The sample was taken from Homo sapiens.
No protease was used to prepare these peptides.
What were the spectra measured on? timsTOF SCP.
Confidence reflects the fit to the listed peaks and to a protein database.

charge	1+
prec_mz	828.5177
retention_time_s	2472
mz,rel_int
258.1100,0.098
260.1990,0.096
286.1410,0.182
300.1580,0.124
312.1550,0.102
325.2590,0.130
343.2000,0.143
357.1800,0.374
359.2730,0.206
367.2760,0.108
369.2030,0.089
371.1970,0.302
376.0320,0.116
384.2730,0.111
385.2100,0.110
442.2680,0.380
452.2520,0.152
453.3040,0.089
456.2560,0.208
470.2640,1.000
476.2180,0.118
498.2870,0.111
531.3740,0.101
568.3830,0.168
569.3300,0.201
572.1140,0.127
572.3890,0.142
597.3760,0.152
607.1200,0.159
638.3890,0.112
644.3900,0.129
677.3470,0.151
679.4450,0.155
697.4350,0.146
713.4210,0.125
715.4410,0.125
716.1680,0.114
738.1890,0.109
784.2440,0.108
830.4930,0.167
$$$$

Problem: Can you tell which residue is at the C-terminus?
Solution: It is leucine or isoleucine (L/I).

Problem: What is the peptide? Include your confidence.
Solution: {"LADAVVKI": 0.98}

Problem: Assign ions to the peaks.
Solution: internal ADA 258.1100; y2 260.1990; internal DAV 286.1410; b3 300.1580; a4 343.2000; internal ADAV 357.1800; y3 359.2730; b4 371.1970; internal DAVV 385.2100; a5 442.2680; b5-H2O 452.2520; b5 470.2640; b6 569.3300; y6 644.3900; b7 697.4350; y7 715.4410

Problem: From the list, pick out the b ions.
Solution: b3, b4, b5, b6 and b7.